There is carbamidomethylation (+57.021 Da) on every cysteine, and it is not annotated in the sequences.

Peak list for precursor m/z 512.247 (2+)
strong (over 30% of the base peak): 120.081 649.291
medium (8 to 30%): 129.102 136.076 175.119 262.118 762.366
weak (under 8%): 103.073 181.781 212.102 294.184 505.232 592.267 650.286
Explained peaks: 175.12: y1 +R; 505.23: y4 +SQD; 592.27: y5 +S; 649.29: y6 +G; 762.37: y7 +L; 262.12: b3 +GGF; 120.08: immonium F
First choice: GGFLGSSQDR, very strong, 99%
PTMs: none; Molecular formula: C42H66N14O16; Theoretical neutral mass: 1022.4781 Da; Matched intensity: 85%; Source protein: Isoform 2 of Type-1 angiotensin II receptor-associated protein (AGTRAP, Q6RW13-2); Measured neutral mass: 1022.479 Da; Order not fixed by the main ion series: G1-F3, S7-D9

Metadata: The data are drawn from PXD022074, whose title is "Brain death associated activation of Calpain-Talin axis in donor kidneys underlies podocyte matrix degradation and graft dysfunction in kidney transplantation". Sample origin: Homo sapiens. Experimental condition: run type: fraction series; material: kidney cortex biopsy, pooled; fraction: gel slice 21. The peptides come from proteins digested with trypsin. For these measurements the instrument was Q Exactive HF.